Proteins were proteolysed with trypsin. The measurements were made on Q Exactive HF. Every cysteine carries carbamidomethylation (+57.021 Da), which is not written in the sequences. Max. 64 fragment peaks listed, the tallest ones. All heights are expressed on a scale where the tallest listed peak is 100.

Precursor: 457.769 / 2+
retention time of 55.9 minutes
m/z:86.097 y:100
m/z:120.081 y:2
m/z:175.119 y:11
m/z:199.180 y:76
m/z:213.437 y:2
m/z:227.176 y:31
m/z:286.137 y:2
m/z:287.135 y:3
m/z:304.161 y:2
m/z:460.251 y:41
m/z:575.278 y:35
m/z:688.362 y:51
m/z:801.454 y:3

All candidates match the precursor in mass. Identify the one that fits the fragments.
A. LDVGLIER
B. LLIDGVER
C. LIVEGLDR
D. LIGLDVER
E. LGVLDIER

Answer: B
Count of matched b and y ions: 3 for A, 7 for B, 5 for C, 5 for D and 3 for E.

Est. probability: 99%
Labelled peaks: immonium L/I at 86.097 | y1 at 175.119 | a2 at 199.180 | b2 at 227.176 | y2-NH3 at 287.135 | y2 at 304.161 | y4 at 460.251 | y5 at 575.278 | y6 at 688.362 | y7 at 801.454